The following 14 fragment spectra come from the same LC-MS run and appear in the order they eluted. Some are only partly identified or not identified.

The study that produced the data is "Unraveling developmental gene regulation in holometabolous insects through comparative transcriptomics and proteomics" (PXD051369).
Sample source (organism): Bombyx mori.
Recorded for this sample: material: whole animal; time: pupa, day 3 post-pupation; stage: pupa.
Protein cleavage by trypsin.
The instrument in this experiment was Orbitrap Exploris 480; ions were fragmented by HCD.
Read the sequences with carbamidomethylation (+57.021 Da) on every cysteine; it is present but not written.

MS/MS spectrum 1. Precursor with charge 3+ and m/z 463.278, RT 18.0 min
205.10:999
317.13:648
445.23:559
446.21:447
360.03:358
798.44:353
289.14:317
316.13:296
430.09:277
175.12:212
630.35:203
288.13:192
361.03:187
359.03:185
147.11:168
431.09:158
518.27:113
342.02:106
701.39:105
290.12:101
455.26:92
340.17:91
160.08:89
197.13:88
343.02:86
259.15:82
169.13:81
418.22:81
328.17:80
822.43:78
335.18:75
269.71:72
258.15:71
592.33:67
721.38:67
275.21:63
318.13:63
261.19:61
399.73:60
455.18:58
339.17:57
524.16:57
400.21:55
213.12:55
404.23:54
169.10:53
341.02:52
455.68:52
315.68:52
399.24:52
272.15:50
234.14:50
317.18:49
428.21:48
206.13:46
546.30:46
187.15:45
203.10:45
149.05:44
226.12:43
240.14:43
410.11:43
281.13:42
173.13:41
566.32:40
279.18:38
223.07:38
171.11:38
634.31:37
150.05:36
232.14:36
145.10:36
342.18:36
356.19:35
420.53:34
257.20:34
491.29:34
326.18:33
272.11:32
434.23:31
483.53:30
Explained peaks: 147.11 (y1+), 275.21 (y2+), 491.29 (y4+), 592.33 (y5+), 721.38 (y6+), 822.43 (y7+), 566.32 (y10++), 257.20 (b2+)
Candidate sequences:
#1 KKPVITETTDKK - fair, 70%
Probably co-isolated: KPAPVEASK [z=2] - 234.14 (y2+), 434.23 (y4+), 630.35 (y6+), 701.39 (y7+), 798.44 (y8+)

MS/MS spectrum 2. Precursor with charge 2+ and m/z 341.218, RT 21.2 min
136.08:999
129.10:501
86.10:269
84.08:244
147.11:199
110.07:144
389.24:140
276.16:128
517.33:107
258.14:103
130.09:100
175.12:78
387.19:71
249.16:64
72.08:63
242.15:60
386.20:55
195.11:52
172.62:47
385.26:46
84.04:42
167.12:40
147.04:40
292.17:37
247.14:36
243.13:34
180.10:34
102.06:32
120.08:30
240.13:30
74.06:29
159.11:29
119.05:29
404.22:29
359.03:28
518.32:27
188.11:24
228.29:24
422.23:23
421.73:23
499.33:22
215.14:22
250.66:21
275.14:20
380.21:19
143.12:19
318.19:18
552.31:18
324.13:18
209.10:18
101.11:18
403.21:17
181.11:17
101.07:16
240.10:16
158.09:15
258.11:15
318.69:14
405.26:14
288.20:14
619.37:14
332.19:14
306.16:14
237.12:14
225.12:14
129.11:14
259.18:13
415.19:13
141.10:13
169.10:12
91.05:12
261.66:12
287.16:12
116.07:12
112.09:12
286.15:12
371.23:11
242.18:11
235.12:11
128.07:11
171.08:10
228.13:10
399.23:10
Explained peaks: no assignments
Candidate sequences: none found

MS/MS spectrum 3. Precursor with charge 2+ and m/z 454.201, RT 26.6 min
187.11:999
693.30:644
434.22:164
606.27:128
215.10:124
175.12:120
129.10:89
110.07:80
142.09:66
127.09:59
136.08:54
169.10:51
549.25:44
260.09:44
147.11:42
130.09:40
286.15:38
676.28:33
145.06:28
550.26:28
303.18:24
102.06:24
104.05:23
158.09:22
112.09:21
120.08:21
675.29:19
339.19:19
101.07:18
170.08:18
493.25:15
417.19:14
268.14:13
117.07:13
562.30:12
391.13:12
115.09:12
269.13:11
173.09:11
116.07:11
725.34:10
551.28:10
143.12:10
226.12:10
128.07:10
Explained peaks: 175.12 (y1+), 303.18 (y2+), 434.22 (y3+), 549.25 (y4+), 606.27 (y5+), 693.30 (y6+), 215.10 (b2+), 158.09 (y1-NH3+), 286.15 (y2-NH3+), 417.19 (y3-NH3+), 675.29 (y6-H2O+), 676.28 (y6-NH3+), 187.11 (a2+), 117.07 (internal SG-CO), 145.06 (internal SG), 391.13 (internal SGDM), 101.07 (immonium Q), 104.05 (immonium M), 112.09 (immonium R-NH3)
Candidate sequences:
#1 DVSGDMQR - firm, 98%
PTMs: none | Backbone bonds with an ion: 6 of 7 | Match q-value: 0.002 | Taxon: Bombyx mori

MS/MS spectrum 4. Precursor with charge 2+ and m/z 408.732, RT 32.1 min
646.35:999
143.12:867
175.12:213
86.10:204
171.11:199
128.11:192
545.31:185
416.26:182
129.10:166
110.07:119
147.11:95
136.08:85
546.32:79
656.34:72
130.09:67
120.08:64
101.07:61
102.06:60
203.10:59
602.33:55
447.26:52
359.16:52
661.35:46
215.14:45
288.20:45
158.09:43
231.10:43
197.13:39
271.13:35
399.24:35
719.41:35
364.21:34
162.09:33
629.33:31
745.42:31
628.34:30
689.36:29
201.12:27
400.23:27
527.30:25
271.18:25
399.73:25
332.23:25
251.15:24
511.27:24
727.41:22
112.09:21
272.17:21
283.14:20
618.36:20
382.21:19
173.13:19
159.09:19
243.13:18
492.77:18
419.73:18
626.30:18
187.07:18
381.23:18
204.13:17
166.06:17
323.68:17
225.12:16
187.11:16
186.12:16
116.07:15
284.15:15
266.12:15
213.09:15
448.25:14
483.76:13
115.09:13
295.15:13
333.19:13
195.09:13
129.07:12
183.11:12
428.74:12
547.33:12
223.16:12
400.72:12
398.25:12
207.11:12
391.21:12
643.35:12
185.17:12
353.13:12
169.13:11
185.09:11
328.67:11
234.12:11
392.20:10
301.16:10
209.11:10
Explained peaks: 175.12 (y1+), 288.20 (y2+), 416.26 (y3+), 545.31 (y4+), 646.35 (y5+), 323.68 (y5++), 745.42 (y6+), 171.11 (b2+), 158.09 (y1-NH3+), 271.18 (y2-NH3+), 398.25 (y3-H2O+), 399.24 (y3-NH3+), 527.30 (y4-H2O+), 628.34 (y5-H2O+), 629.33 (y5-NH3+), 727.41 (y6-H2O+), 364.21 (y6-H2O++), 143.12 (a2+), 399.73 (precursor-H2O++), 173.13 (internal VT-CO), 183.11 (internal VT-H2O), 201.12 (internal VT), 203.10 (internal TE-CO), 213.09 (internal TE-H2O), 231.10 (internal TE), 359.16 (internal TEQ), 86.10 (immonium L/I), 101.07 (immonium Q), 102.06 (immonium E), 112.09 (immonium R-NH3)
Candidate sequences:
#1 AVTEQLR - firm, 98%
PTMs: none | Backbone bonds with an ion: 6 of 6 | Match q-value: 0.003 | Taxon: Bombyx mori

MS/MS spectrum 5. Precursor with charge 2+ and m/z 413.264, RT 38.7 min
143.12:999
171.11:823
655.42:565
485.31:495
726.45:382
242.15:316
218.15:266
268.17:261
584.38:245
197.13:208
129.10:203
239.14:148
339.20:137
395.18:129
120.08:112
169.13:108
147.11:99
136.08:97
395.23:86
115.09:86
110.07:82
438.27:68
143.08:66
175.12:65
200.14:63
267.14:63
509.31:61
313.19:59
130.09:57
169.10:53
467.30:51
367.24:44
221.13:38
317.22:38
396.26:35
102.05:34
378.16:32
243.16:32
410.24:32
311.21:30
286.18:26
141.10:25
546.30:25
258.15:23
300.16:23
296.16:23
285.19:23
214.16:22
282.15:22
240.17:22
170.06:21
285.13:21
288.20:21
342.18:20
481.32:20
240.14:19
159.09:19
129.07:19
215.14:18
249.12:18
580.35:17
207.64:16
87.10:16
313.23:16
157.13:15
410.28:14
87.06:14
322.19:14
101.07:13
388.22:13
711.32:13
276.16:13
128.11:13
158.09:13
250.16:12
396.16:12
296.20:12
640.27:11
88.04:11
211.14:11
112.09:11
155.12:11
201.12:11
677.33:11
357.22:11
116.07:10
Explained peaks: 147.11 (y1+), 218.15 (y2+), 317.22 (y3+), 207.64 (y4++), 485.31 (y5+), 243.16 (y5++), 584.38 (y6+), 655.42 (y7+), 726.45 (y8+), 171.11 (b2+), 242.15 (b3+), 509.31 (b6+), 129.10 (y1-H2O+), 130.09 (y1-NH3+), 200.14 (y2-H2O+), 201.12 (y2-NH3+), 396.26 (y4-H2O+), 143.12 (a2+), 214.16 (a3+), 115.09 (internal AA-CO), 141.10 (internal AP-CO), 143.08 (internal AA), 169.10 (internal AP), 169.13 (internal PV-CO), 197.13 (internal PV), 268.17 (internal VAP), 313.19 (internal AAVA), 339.20 (internal AVAP), 367.24 (internal VAPV)
Candidate sequences:
#1 VAAVAPVAK - firm, 99%
PTMs: none | Backbone bonds with an ion: 8 of 8 | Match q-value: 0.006

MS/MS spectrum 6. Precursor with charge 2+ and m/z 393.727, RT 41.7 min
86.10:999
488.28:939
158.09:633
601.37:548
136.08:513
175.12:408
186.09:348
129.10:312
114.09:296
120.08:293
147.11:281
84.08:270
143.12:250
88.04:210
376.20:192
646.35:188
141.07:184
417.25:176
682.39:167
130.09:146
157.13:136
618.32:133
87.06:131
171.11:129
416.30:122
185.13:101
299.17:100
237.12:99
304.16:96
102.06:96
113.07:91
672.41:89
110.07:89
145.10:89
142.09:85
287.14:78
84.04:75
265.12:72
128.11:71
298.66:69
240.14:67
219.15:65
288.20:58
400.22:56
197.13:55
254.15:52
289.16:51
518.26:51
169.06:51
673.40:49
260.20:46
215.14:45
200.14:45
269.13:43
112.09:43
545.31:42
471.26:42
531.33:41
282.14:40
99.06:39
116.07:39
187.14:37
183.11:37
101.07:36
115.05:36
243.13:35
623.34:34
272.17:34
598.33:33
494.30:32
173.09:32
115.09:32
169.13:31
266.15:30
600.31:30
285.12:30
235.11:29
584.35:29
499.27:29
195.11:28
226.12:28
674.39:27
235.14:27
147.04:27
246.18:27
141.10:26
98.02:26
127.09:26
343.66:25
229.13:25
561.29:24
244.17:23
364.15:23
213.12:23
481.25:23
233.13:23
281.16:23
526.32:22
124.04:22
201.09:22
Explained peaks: 175.12 (y1+), 304.16 (y2+), 417.25 (y3+), 488.28 (y4+), 601.37 (y5+), 672.41 (y6+), 186.09 (b2+), 299.17 (b3+), 287.14 (y2-NH3+), 400.22 (y3-NH3+), 471.26 (y4-NH3+), 584.35 (y5-NH3+), 169.06 (b2-NH3+), 281.16 (b3-H2O+), 282.14 (b3-NH3+), 87.06 (a1+), 158.09 (a2+), 157.13 (internal AI-CO), 185.13 (internal AI), 215.14 (internal LE-CO), 243.13 (internal LE), 84.04 (immonium E-H2O), 86.10 (immonium L/I), 102.06 (immonium E), 112.09 (immonium R-NH3)
Candidate sequences:
#1 NAIALER - good, 95%
PTMs: none | Backbone bonds with an ion: 6 of 6 | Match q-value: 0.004 | Taxon: Bombyx mori

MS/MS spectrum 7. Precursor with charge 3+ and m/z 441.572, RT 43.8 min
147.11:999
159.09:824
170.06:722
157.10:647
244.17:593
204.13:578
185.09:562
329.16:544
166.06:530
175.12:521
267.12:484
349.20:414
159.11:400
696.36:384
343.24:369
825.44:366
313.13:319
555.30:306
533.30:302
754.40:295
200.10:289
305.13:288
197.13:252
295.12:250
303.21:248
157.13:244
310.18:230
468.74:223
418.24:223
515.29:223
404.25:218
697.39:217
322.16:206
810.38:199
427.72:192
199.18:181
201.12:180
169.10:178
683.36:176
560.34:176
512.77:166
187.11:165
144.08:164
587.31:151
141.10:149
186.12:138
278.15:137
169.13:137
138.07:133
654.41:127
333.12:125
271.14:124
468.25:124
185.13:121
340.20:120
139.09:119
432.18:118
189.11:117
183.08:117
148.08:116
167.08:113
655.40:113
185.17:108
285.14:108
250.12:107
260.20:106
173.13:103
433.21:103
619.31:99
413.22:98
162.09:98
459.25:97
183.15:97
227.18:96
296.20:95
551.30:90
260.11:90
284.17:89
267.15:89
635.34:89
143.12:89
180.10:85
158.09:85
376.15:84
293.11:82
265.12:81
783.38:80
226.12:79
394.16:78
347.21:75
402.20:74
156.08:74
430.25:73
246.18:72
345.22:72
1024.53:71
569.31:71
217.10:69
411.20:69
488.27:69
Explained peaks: no assignments
Candidate sequences: unassigned

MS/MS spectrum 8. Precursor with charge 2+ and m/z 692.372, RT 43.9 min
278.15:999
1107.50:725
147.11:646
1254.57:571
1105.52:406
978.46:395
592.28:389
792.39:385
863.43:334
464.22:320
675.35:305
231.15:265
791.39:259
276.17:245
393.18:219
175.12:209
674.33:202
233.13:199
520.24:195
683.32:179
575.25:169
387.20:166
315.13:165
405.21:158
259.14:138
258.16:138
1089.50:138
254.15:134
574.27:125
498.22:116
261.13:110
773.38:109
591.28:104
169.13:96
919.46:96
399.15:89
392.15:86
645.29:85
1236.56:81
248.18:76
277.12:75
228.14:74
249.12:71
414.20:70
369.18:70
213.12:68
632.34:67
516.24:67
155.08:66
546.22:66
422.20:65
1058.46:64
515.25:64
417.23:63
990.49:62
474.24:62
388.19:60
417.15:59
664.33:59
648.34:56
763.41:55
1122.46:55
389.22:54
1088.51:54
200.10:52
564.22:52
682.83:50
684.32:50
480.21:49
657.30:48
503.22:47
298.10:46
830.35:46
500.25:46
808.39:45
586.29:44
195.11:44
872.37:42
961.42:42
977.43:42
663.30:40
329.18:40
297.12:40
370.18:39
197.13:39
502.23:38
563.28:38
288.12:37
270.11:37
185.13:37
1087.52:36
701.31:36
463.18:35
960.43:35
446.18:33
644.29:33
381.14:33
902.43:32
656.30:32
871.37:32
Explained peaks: no assignments
Candidate sequences: not identified
Some peaks fit a peptide that may have been co-isolated: KFEDATVQADMK [z=2] - 147.11 (y1+), 276.17 (b2+), 278.15 (y2+), 393.18 (y3+), 405.21 (b3+), 464.22 (y4+), 520.24 (b4+), 591.28 (b5+), 592.28 (y5+), 791.39 (b7+), 792.39 (y7+), 863.43 (y8+), 919.46 (b8+), 978.46 (y9+), 990.49 (b9+), 1105.52 (b10+), 1107.50 (y10+), 1236.56 (b11+), 1254.57 (y11+)

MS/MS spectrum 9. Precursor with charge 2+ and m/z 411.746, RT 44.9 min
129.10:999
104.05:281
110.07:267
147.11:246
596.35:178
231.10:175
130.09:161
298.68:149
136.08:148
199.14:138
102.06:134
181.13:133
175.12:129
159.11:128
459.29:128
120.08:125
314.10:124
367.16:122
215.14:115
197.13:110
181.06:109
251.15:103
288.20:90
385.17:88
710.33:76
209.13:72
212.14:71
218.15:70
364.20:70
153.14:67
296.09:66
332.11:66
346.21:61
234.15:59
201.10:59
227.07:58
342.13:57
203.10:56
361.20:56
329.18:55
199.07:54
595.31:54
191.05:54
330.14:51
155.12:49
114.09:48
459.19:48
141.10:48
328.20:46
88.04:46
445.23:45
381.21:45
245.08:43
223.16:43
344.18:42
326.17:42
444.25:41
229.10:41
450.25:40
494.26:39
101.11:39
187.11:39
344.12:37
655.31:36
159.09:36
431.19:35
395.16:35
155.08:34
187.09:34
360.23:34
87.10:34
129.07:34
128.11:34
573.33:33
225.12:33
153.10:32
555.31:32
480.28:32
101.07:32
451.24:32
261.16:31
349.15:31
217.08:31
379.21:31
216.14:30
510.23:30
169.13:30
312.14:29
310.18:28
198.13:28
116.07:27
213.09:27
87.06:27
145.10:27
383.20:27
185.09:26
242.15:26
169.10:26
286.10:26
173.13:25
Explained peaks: no assignments
Candidate sequences: not identified

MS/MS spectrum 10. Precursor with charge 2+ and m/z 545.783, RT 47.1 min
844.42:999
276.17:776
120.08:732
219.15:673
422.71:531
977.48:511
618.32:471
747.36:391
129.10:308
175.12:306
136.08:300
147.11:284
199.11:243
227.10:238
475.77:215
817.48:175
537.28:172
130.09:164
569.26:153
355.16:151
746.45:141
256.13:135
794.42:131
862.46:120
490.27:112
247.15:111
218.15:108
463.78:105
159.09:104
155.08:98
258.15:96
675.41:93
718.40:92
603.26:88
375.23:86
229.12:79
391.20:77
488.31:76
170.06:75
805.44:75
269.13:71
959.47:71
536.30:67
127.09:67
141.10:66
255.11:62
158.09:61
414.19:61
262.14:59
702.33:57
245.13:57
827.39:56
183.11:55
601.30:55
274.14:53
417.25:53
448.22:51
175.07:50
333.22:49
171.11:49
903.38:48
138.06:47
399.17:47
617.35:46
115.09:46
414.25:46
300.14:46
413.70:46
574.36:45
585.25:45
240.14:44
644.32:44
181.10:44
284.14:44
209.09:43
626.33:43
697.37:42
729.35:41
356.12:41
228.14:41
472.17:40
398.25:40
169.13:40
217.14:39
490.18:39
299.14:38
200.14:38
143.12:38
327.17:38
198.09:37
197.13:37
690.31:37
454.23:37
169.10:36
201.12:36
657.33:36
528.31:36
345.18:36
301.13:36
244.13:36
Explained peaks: 175.12 (y1+), 276.17 (y2+), 391.20 (y3+), 490.27 (y4+), 618.32 (y5+), 747.36 (y6+), 844.42 (y7+), 422.71 (y7++), 247.15 (b2+), 601.30 (b5+), 158.09 (y1-NH3+), 729.35 (y6-H2O+), 827.39 (y7-NH3+), 413.70 (y7-H2O++), 219.15 (a2+), 169.13 (internal VP-CO), 197.13 (internal VP), 199.11 (internal PE-CO), 200.14 (internal QV-CO), 209.09 (internal PE-H2O), 227.10 (internal PE), 228.14 (internal QV), 355.16 (internal PEQ), 454.23 (internal VPEQ), 569.26 (internal PEQVD), 120.08 (immonium F)
Candidate sequences:
#1 FVPEQVDTR - firm, 98%
PTMs: none | Backbone bonds with an ion: 7 of 8 | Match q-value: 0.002 | Taxon: Bombyx mori

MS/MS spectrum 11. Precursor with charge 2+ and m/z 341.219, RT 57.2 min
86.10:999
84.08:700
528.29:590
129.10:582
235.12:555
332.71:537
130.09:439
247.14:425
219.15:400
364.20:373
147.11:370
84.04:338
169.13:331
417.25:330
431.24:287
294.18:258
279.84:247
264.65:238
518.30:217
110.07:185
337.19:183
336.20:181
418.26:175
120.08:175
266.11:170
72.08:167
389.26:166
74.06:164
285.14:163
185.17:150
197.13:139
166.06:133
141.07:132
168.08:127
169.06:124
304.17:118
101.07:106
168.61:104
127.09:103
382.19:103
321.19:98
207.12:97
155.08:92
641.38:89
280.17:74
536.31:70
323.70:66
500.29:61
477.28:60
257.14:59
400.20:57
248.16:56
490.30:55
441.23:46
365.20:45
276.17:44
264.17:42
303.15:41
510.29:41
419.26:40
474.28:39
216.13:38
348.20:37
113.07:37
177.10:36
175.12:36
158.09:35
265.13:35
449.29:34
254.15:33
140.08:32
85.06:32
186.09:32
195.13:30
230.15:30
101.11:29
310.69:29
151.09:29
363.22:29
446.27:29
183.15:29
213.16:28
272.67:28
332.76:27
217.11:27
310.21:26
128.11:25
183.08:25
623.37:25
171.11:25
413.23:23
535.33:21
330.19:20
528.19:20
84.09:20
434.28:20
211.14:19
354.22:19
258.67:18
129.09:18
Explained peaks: no assignments
Candidate sequences: not identified

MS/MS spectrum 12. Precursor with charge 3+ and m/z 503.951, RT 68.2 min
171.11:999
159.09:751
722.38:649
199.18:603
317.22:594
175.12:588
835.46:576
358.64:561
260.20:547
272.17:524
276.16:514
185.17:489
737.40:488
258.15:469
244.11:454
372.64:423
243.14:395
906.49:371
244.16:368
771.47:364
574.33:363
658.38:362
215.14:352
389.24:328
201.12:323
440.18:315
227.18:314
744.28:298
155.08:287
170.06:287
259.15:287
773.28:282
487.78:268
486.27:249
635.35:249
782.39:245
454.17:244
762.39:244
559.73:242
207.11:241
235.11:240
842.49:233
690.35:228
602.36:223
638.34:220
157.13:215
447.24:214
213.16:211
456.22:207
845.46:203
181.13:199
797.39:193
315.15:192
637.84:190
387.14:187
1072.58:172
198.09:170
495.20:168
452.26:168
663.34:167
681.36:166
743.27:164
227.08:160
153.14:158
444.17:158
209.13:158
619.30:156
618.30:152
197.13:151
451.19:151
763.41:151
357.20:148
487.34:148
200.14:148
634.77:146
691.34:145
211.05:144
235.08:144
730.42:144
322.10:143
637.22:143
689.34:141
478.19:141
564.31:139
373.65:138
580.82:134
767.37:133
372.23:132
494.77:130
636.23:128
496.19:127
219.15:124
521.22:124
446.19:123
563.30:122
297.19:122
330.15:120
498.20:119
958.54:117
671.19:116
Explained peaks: 487.34 (y4+), 602.36 (y5+), 730.42 (y6+), 845.46 (y7+), 958.54 (y8+), 1072.58 (y9+), 171.11 (b2+), 200.14 (y3-NH3++), 357.20 (y6-NH3++), 763.41 (b8-NH3+)
Candidate sequences:
#1 LGPGLNIDQDAIRK - good, 90%
PTMs: none | Backbone bonds with an ion: 7 of 13 | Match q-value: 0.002
Probably co-isolated: VALSM[Oxidation]VLEK [z=2] - 276.16 (y2+), 389.24 (y3+), 635.35 (y5+), 722.38 (y6+), 835.46 (y7+), 906.49 (y8+)

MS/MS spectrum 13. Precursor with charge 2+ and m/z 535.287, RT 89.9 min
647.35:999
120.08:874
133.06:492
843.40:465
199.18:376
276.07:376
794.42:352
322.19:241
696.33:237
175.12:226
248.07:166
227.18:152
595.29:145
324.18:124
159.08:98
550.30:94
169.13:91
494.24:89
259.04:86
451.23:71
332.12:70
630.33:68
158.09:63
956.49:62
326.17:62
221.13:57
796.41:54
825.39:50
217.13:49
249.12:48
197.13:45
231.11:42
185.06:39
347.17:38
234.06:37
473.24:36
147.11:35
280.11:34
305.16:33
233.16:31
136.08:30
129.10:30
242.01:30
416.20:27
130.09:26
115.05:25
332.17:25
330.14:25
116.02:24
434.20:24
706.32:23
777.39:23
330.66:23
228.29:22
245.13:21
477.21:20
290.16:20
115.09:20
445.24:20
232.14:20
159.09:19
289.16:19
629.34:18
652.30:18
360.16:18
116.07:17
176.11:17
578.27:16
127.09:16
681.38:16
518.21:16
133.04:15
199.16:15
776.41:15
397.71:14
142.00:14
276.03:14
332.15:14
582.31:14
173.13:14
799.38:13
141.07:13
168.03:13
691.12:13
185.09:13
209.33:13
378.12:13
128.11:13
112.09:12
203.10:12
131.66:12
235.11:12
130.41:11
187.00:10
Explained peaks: 175.12 (y1+), 347.17 (y3+), 494.24 (y4+), 595.29 (y5+), 696.33 (y6+), 843.40 (y7+), 956.49 (y8+), 227.18 (b2+), 158.09 (y1-NH3+), 330.14 (y3-NH3+), 477.21 (y4-NH3+), 825.39 (y7-H2O+), 199.18 (a2+), 112.09 (immonium R-NH3), 120.08 (immonium F)
Candidate sequences:
#1 LLFTTFGDR - firm, 99%
PTMs: none | Backbone bonds with an ion: 7 of 8 | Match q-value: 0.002 | Taxon: Bombyx mori
Probably co-isolated: DCFPVEFR [z=2] - 276.07 (b2+), 322.19 (y2+), 451.23 (y3+), 550.30 (y4+), 647.35 (y5+), 794.42 (y6+)

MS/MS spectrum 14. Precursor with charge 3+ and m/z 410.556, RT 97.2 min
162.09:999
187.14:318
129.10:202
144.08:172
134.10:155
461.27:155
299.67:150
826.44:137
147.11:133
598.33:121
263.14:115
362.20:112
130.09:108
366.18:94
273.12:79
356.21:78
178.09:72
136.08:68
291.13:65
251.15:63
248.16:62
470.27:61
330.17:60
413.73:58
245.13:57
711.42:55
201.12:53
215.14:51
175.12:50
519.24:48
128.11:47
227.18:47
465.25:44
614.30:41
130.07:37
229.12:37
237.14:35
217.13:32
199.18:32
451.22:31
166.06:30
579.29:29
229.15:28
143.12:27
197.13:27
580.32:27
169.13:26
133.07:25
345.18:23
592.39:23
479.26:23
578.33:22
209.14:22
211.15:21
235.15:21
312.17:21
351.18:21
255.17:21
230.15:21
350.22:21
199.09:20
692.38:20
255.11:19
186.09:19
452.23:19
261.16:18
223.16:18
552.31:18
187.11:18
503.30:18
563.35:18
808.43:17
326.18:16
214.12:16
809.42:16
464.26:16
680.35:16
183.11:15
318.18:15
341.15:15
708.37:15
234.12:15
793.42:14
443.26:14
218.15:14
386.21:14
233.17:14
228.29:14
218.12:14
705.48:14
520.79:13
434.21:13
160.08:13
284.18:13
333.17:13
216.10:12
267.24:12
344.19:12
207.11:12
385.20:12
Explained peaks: no assignments
Candidate sequences: not identified